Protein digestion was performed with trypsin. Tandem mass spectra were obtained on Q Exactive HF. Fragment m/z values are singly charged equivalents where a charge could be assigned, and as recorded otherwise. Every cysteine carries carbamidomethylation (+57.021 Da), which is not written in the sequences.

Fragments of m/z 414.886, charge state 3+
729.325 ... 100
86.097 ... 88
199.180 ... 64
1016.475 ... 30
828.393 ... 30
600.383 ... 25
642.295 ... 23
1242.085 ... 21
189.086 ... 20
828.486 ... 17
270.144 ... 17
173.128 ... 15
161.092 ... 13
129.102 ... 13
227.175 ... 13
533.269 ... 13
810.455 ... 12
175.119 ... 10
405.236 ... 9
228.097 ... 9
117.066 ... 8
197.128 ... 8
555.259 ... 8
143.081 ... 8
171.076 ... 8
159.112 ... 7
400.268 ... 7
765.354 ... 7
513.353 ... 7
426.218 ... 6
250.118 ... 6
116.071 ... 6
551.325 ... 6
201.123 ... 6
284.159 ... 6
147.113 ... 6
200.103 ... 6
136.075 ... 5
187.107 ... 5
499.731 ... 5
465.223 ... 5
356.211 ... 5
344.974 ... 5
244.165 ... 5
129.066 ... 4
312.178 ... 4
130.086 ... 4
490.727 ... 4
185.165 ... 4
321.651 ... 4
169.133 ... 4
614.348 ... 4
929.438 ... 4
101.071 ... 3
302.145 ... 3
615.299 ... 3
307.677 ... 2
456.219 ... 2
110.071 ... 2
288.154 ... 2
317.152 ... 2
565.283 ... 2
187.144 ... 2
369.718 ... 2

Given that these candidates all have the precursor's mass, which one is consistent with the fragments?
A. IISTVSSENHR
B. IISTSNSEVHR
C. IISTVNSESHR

The answer is IISTVSSENHR, option A.

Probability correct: 99%
Marked peaks:
175.12: y1
312.18: y2
426.22: y3
555.26: y4
642.30: y5
321.65: y5²⁺
729.33: y6
828.39: y7
929.44: y8
465.22: y8²⁺
1016.48: y9
565.28: y10²⁺
227.18: b2
456.22: y8-H2O²⁺
499.73: y9-H2O²⁺
199.18: a2
159.11: int. VS-CO
161.09: int. ST-CO
171.08: int. ST-H2O
173.13: int. IS-CO
187.11: int. VS
189.09: int. ST
201.12: int. IS
270.14: int. STV-H2O
288.15: int. STV
86.10: Imm-L/I
110.07: Imm-H